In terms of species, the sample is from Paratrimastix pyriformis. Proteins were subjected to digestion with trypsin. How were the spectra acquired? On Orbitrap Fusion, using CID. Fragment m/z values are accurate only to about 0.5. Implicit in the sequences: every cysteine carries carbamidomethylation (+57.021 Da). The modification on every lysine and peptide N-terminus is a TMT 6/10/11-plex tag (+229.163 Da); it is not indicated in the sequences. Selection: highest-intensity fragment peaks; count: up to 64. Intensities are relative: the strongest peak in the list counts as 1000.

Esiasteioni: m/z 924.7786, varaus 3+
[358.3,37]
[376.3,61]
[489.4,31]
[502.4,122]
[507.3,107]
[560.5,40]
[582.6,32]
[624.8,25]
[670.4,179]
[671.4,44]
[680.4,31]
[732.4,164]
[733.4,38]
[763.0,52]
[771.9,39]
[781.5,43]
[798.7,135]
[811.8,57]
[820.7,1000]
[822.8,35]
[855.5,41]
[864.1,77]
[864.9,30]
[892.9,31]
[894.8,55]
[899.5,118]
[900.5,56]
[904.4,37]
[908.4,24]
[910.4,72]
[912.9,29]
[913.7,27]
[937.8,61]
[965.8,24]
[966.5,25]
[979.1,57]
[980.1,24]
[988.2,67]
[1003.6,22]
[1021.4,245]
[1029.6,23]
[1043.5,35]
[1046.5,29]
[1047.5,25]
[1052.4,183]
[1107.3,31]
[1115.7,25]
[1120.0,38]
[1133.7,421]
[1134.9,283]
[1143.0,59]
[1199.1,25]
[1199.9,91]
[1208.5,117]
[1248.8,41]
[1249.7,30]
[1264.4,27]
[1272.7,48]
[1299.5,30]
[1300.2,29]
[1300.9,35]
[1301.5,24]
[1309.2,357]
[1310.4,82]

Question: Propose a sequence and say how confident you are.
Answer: QMAGDRDCITFDSFTQYMK (99%)

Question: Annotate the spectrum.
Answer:
b12++ 820.7
b17++ or y7 1133.7
y14++ 1021.4
b16++ 1052.4
y3 670.4
b5 732.4
b7++ 502.4
y5 899.5
y18++ 1208.5
y2 507.3
y1 376.3
y5 13C 900.5
b11++ 763.0
y3 13C 671.4
b5 13C 733.4
y6 1046.5
y8++ 624.8
b7 1003.6